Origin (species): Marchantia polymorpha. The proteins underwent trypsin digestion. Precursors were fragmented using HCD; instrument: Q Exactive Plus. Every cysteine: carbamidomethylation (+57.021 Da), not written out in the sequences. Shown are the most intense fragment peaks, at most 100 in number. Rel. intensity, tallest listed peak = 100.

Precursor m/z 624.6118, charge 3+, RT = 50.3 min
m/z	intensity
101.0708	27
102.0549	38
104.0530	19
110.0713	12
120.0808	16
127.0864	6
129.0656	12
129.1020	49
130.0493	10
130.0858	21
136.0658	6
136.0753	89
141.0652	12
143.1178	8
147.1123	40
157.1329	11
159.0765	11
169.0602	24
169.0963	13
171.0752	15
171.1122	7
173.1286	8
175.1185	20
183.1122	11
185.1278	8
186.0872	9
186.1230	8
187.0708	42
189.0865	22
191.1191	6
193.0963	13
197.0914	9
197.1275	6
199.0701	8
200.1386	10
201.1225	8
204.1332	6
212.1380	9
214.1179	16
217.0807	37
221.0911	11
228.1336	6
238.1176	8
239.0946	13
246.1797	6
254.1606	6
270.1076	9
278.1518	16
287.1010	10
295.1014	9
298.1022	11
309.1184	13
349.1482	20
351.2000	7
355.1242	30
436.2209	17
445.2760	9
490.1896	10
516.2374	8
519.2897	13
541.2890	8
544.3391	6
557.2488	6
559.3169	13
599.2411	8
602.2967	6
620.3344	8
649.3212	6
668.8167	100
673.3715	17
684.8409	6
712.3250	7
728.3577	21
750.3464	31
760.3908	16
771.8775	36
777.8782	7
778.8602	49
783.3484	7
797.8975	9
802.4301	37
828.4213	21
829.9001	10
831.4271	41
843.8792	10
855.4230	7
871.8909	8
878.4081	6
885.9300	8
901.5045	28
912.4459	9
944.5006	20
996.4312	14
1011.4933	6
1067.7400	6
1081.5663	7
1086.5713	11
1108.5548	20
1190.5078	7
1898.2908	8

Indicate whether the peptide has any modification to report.
Yes. Modification list: deamidation on N14.

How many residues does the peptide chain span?
Residues: 18.

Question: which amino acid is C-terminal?
Lysine (K)

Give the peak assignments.
a1 102.0549, M immonium 104.0530, F immonium 120.0808, y1-18 129.1020, y1-17 130.0858, Y immonium 136.0753, y1 147.1123, a2 159.0765, b2-18 169.0602, b2 187.0708, y2 278.1518, b3-18 298.1022, internal-GGSF 349.1482, b4-18 355.1242, y4 436.2209, y13^2+ 668.8167, y14^2+ 750.3464, y15^2+ 778.8602, y17^2+ 871.8909

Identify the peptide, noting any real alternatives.
EGEGYSPRPGGSFN(deam)SAMK [95%]

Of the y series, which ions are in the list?
y1, y2, y4, y13, y14, y15 and y17.

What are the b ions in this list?
b2.

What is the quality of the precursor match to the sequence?
Compared with the calculated m/z (624.6125), the error amounts to -1.1 ppm.